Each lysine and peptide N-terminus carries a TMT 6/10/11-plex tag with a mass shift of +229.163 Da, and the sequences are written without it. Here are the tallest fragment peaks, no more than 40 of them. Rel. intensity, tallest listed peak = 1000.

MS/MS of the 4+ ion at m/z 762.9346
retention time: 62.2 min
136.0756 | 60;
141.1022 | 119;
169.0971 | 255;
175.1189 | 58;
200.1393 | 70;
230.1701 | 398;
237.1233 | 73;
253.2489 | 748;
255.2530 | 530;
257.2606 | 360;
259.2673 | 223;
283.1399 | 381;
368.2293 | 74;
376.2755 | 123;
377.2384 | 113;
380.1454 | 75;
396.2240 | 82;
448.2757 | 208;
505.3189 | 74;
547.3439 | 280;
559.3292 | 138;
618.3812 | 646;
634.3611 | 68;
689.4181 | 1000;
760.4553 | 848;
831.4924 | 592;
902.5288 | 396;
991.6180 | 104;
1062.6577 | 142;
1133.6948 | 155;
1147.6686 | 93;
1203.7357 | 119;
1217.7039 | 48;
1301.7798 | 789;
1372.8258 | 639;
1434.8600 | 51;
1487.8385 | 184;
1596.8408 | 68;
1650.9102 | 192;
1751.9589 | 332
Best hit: FAVAAAAAPANITYDAPAAAKEEK (prob. 99%)
PTMs: only the fixed ones
Formula: C130[13C]12H225N30[15N]3O40
Calculated mass: 3047.6900 Da
Intensity explained: 76%
Backbone bonds with an ion: 19 of 23
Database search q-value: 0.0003
From protein: 60S acidic ribosomal protein P0 (KIW84_021144, A0A9D4Y705)
Protein's organism: Pisum sativum
Neutral mass: 3047.709 Da
Peak labels: {"b5": 689.4181, "b6": 760.4553, "y8": 1301.7798, "b4": 618.3812, "y9": 1372.8258, "b7": 831.4924, "tag ion": 230.1701, "b8": 902.5288, "internal PAN": 283.1399, "y12": 1751.9589, "b3": 547.3439, "internal AP": 169.0971, "b2": 448.2757, "y11": 1650.9102, "y10": 1487.8385, "y6": 1133.6948, "y5": 1062.6577, "y1": 376.2755, "internal AP-CO": 141.1022, "b1": 377.2384, "y4": 991.6180, "internal PANI": 396.2240, "internal TYD": 380.1454, "y2": 505.3189, "y3": 634.3611, "immonium Y": 136.0756}

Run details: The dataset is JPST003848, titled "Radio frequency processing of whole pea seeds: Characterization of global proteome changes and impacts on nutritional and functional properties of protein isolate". The sample was obtained from Lathyrus oleraceus subsp. oleraceus. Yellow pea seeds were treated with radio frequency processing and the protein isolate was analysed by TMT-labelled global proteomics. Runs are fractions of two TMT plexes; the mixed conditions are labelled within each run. Sample details: material: seed protein isolate. Digestion: trypsin. Analysis was carried out on Q Exactive.